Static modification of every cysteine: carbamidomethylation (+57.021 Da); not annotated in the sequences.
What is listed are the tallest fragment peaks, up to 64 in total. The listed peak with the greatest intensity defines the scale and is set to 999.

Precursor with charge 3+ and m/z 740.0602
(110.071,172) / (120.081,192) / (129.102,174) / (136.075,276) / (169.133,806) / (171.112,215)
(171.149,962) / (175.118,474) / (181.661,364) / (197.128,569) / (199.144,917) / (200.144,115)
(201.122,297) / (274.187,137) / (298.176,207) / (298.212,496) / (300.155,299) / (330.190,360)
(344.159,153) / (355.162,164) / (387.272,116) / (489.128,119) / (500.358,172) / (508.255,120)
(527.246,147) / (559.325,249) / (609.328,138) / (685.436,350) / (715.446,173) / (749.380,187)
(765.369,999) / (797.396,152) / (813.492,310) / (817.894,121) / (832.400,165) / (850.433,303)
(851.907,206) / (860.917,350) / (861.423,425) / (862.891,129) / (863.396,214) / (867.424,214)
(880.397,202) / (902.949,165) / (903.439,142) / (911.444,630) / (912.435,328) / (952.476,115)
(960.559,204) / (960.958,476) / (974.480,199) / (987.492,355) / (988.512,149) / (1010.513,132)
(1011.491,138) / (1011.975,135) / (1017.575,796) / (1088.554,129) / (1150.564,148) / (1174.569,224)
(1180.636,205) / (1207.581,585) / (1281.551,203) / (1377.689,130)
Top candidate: VVVVTGANTGIGYHTAAVFADR (very high)
Mods: none | Monoisotopic mass: 2217.1542 Da | Error: +2.1 ppm | Share of listed intensity explained: 41% | Backbone bonds with an ion: 13 of 21 | Source protein: Probable dehydrogenase/reductase (Rv0439c, O53726) | Protein positions: 23-44 | Protein's organism: Mycobacterium tuberculosis | Stretches of unproven order: A7-T9, G10-I11, A16-V18, F19-D21
Interpreted peaks:
a2+	171.149
b2+	199.144
y18++	911.444
y11+	1207.581
b3+	298.212
y1+	175.118
y17++ iso1	861.423
y9+	987.492
y17++	860.917
y8+	850.433
imm Y	136.075
y17-H2O++	851.907
imm F	120.081
y7+	749.380
imm H	110.071
y16++	832.400
y18-NH3++	902.949
y3-NH3+	344.159
y10+	1150.564
y20++	1010.513
y13+	1377.689
y4+	508.255
y19-NH3++	952.476

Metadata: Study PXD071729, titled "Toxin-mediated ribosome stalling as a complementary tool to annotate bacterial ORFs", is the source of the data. organism=Mycobacterium tuberculosis H37Rv. enzyme=trypsin. Acquisition was done on Orbitrap Eclipse.